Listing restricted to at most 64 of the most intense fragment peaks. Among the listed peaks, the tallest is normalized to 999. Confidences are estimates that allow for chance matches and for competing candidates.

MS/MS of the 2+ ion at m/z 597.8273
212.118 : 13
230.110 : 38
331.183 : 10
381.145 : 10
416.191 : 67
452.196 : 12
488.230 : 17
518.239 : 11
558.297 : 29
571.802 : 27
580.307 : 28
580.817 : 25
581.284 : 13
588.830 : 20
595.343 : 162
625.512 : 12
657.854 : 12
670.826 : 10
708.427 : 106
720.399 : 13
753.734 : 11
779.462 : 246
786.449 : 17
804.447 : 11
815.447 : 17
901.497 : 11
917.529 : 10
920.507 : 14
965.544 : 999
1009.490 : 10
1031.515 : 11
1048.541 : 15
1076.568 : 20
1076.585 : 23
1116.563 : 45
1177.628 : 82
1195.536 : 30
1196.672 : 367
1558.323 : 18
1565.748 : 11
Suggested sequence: TQWALK(hib)YAK (prob. 85%)
Chemical formula: C57H87N13O15
Monoisotopic mass: 1193.6445 Da
Mass error: -3.7 ppm
Cleavages seen: 5 of 8
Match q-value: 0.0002
Source protein: Heterogeneous nuclear ribonucleoprotein U-like protein 2 (Hnrnpul2, Q00PI9)
Taxon: Mus musculus
Measured neutral mass: 1193.640 Da
Fragment assignments:
212.118 : 13 ?
230.110 : 38 b2+
331.183 : 10 ?
381.145 : 10 ?
416.191 : 67 b3+
452.196 : 12 ?
488.230 : 17 ?
518.239 : 11 ?
558.297 : 29 ?
571.802 : 27 ?
580.307 : 28 ?
580.817 : 25 ?
581.284 : 13 ?
588.830 : 20 ?
595.343 : 162 y4+
625.512 : 12 ?
657.854 : 12 ?
670.826 : 10 ?
708.427 : 106 y5+
720.399 : 13 ?
753.734 : 11 ?
779.462 : 246 y6+
786.449 : 17 ?
804.447 : 11 ?
815.447 : 17 ?
901.497 : 11 ?
917.529 : 10 ?
920.507 : 14 ?
965.544 : 999 y7+
1009.490 : 10 ?
1031.515 : 11 b8-NH3+
1048.541 : 15 b8+
1076.568 : 20 ?
1076.585 : 23 ?
1116.563 : 45 ?
1177.628 : 82 ?
1195.536 : 30 ?
1196.672 : 367 ?
1558.323 : 18 ?
1565.748 : 11 ?

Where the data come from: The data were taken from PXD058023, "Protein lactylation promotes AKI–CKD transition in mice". Sample species: Mus musculus. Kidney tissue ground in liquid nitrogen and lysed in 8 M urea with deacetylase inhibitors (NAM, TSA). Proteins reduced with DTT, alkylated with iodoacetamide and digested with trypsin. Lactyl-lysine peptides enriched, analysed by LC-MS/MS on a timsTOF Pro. Sample details: material: kidney. Proteins were subjected to digestion with trypsin. The instrument used was timsTOF Pro. Fragment m/z values are singly charged equivalents where a charge could be assigned, and as recorded otherwise.